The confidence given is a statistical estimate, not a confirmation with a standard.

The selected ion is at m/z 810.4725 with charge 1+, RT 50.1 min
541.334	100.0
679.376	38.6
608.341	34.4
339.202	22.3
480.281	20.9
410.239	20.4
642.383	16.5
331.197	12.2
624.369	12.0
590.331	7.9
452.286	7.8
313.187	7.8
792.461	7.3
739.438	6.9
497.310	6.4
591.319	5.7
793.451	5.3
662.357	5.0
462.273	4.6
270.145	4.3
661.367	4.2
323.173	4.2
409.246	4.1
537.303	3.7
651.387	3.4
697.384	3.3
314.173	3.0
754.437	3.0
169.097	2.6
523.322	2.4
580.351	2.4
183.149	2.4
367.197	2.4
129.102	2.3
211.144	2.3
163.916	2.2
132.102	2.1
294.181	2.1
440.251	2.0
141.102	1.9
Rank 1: APTPIQAL
Match probability: 99%
Competing matches: none close
Formula: C37H63N9O11 | Calculated monoisotopic mass: 809.4647 Da | Error: +0.6 ppm | Share of listed intensity explained: 91% | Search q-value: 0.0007 | Source protein: ATP-dependent RNA helicase DDX24 (DDX24, Q9GZR7) | Organism: Homo sapiens | Measured neutral mass: 809.465 Da | Order not shown by the fragments: none
Explained peaks:
y5: 541.334
b7: 679.376
b6: 608.341
a4: 339.202
b5: 480.281
int. PIQA: 410.239
y6: 642.383
y3: 331.197
y6-H2O: 624.369
b6-H2O: 590.331
a5: 452.286
y3-H2O: 313.187
parent-H2O: 792.461
y7: 739.438
b6-NH3: 591.319
parent-NH3: 793.451
b5-H2O: 462.273
b3: 270.145
b7-H2O: 661.367
int. PTPI: 409.246
int. PTPIQ: 537.303
a7: 651.387
b2: 169.097
int. PI-CO: 183.149
b4: 367.197
int. PI: 211.144
y1: 132.102
int. TPIQ: 440.251
a2: 141.102

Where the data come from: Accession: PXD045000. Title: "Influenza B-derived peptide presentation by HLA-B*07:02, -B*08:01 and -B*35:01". Species of origin: Homo sapiens. Data were acquired on peptides that had not been treated with a protease. Instrument = Q Exactive.